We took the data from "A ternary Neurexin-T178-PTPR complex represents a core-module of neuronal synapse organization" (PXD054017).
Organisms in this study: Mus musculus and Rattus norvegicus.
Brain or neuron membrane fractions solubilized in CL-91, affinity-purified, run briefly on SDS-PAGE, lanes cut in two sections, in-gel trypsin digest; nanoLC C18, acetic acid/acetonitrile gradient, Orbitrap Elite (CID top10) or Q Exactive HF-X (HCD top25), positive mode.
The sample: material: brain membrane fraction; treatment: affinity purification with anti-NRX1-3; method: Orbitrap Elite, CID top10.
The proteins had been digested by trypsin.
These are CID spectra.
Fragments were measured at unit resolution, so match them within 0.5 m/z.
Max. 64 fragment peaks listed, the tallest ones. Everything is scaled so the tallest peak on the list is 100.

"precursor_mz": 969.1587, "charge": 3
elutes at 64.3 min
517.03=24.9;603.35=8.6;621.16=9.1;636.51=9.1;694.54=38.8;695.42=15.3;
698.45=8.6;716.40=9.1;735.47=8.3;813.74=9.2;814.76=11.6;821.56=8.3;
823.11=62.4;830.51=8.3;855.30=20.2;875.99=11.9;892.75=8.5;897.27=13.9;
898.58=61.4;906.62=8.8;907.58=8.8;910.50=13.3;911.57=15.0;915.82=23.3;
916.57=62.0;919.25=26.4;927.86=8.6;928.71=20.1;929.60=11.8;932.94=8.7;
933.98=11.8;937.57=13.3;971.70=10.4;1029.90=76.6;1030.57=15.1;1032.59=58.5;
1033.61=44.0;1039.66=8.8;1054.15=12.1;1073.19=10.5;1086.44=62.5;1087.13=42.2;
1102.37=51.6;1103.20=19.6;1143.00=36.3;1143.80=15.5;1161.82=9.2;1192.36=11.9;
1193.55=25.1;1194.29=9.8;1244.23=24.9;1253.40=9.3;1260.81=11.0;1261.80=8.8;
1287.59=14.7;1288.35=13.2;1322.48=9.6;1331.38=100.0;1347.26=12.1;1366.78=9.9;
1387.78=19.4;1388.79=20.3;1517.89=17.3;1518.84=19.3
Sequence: MLSSTTILVQ[+0.9840]WKEPEEPNGQIQGYR [uncertain] or MLSSTTILVQWKEPEEPN[+0.9840]GQIQGYR [outside chance]
The fragments leave the site open.
Observed mass: 2904.454 Da
Peak labels (top candidate):
517.03=24.9 = y9++;603.35=8.6 = b6-H2O+;621.16=9.1 = b6+;636.51=9.1 = y5+;694.54=38.8 = y12++;695.42=15.3 = unknown;
698.45=8.6 = unknown;716.40=9.1 = b7-H2O+;735.47=8.3 = unknown;813.74=9.2 = unknown;814.76=11.6 = unknown;821.56=8.3 = y7+;
823.11=62.4 = y14++;830.51=8.3 = unknown;855.30=20.2 = unknown;875.99=11.9 = unknown;892.75=8.5 = unknown;897.27=13.9 = unknown;
898.58=61.4 = unknown;906.62=8.8 = unknown;907.58=8.8 = unknown;910.50=13.3 = unknown;911.57=15.0 = unknown;915.82=23.3 = unknown;
916.57=62.0 = unknown;919.25=26.4 = unknown;927.86=8.6 = unknown;928.71=20.1 = b16-H2O++ or b9-H2O+;929.60=11.8 = unknown;932.94=8.7 = unknown;
933.98=11.8 = unknown;937.57=13.3 = b16++;971.70=10.4 = unknown;1029.90=76.6 = y17++;1030.57=15.1 = unknown;1032.59=58.5 = y9+;
1033.61=44.0 = y9+ isotope;1039.66=8.8 = unknown;1054.15=12.1 = unknown;1073.19=10.5 = unknown;1086.44=62.5 = y18++;1087.13=42.2 = unknown;
1102.37=51.6 = unknown;1103.20=19.6 = unknown;1143.00=36.3 = y19++;1143.80=15.5 = unknown;1161.82=9.2 = y10+;1192.36=11.9 = b21++;
1193.55=25.1 = y20++;1194.29=9.8 = unknown;1244.23=24.9 = y21++;1253.40=9.3 = unknown;1260.81=11.0 = unknown;1261.80=8.8 = unknown;
1287.59=14.7 = y22++;1288.35=13.2 = unknown;1322.48=9.6 = unknown;1331.38=100.0 = y23++;1347.26=12.1 = unknown;1366.78=9.9 = unknown;
1387.78=19.4 = y12+ or y24++;1388.79=20.3 = unknown;1517.89=17.3 = unknown;1518.84=19.3 = b13+